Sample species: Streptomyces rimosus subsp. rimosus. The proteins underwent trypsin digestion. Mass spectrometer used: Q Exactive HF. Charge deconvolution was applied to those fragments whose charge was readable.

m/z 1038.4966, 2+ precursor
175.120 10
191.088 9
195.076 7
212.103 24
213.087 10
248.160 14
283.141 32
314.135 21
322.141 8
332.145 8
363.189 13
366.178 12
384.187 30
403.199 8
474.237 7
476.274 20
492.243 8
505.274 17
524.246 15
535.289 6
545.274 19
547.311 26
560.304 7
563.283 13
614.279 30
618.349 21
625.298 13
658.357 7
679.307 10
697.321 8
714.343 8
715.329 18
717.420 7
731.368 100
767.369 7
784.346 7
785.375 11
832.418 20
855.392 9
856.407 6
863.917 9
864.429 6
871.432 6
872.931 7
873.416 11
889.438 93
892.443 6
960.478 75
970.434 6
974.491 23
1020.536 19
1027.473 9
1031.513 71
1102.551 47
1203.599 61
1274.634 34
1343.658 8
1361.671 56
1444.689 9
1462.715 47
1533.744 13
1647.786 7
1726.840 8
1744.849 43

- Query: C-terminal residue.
  Arginine (R)

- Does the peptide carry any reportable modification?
  Yes, the peptide bears acetylation on the N-terminus.

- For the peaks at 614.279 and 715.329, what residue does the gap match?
  Observed 101.050, residue mass 101.048, matched to threonine (T).

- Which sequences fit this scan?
  (ac)-STTPNATSATAAAGTPETGTAR
Estimated probability: 99%
Other candidates: -

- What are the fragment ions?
  175.12 y1; 505.27 y5; 731.37 y7; 832.42 y8; 889.44 y9; 960.48 y10; 1031.51 y11; 1102.55 y12; 1203.60 y13; 1274.63 y14; 1361.67 y15; 1462.72 y16; 1533.74 y17; 1647.79 y18; 1744.85 y19; 872.93 y19^2; 332.15 b3; 614.28 b6; 715.33 b7; 714.34 y7-17; 871.43 y9-18; 1343.66 y15-18; 1726.84 y19-18; 863.92 y19-18^2; 213.09 b2-18; 314.14 b3-18; 697.32 b7-18; 784.35 b8-18; 855.39 b9-18; 1027.47 b11-18; 212.10 PN internal; 283.14 PNA internal; 384.19 TPNA internal

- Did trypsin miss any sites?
  Zero missed sites.

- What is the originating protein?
  Pyridoxal 5'-phosphate synthase subunit PdxS (pdxS, A0ABY3ZAM8), residues 2 to 23.